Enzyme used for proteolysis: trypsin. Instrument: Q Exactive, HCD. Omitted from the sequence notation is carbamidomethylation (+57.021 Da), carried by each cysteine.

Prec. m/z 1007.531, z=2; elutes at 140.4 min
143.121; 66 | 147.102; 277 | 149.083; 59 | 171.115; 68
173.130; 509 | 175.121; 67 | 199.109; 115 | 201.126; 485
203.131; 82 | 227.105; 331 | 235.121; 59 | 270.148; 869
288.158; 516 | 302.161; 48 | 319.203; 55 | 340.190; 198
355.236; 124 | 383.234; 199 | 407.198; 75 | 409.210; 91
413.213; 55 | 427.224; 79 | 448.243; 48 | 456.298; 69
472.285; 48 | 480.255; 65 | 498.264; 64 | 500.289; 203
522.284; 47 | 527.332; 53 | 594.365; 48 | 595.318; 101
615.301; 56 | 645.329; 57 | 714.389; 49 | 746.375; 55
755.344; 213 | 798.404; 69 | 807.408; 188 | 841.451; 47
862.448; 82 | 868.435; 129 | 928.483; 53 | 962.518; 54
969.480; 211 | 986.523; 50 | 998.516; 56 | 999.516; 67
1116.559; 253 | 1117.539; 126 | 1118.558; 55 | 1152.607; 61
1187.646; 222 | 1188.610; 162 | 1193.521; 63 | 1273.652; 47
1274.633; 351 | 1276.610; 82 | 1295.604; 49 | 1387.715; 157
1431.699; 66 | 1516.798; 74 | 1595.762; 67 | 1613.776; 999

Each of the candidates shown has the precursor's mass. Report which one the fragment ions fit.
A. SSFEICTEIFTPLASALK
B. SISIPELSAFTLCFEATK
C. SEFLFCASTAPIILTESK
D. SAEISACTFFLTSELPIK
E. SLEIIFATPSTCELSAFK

Answer: B
Matched fragment ions of the b and y series: 0 for A, 13 for B, 0 for C, 2 for D and 1 for E.

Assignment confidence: very high, 99%
Explained peaks: a2 173.130, internal PE-CO 199.109, b2 201.126, internal PE 227.105, b3-H2O 270.148, b3 288.158, y3 319.203, internal IPE 340.190, b4-H2O 383.234, internal SAFT 407.198, internal SIPE 427.224, y4 448.243, internal PELSA 498.264, y5 595.318, internal PELSAF 645.329, y6 755.344, y14-H2O 2+ 798.404, y14 2+ 807.408, y7 868.435, y8 969.480, p-H2O 2+ 998.516, y9 1116.559, y11 1274.633, y12 1387.715, y14-H2O 1595.762, y14 1613.776